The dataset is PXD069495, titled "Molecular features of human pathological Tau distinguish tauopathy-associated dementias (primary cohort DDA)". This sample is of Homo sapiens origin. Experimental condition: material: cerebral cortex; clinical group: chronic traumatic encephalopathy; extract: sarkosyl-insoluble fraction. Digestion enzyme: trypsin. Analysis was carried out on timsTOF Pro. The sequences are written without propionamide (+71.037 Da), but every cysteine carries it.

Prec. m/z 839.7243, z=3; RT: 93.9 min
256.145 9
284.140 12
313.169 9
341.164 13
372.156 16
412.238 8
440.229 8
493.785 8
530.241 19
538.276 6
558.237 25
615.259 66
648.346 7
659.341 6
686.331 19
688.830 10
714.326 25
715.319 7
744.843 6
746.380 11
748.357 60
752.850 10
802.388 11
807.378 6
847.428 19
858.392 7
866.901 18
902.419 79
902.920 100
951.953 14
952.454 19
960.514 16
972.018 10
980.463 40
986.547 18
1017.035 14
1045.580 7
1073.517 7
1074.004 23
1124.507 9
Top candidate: [Gln->pyro-Glu]-QYPWGVAEVENGEHCDFTILR
P(correct): 90%
Mods: cyclisation to pyroglutamate on the N-terminus
Formula: C113H161N29O35S
Error: +3.2 ppm
Matched intensity: 76%
Bonds covered: 9 of 20
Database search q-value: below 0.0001
Source protein: Septin-7 (SEPTIN7, Q16181)
Protein positions: 266-286
Order not fixed by the main ion series: Q1-Y2, E10-E13, H14-R21
Labelled peaks: {"y8²⁺": 538.276, "y12²⁺": 752.850, "y13²⁺": 802.388, "y14²⁺": 866.901, "y15²⁺": 902.419, "y16²⁺": 951.953, "y17²⁺": 980.463, "y18²⁺": 1073.517, "y19³⁺": 748.357, "b3": 372.156, "b4": 558.237, "b5": 615.259, "b6": 714.326, "y14-NH3²⁺": 858.392, "b10-H2O": 1124.507, "a4": 530.241, "a6": 686.331, "int. PW-CO": 256.145, "int. PW": 284.140, "int. PWG": 341.164, "int. PWGV": 440.229, "y15²⁺+i": 902.920, "y16²⁺+i": 952.454}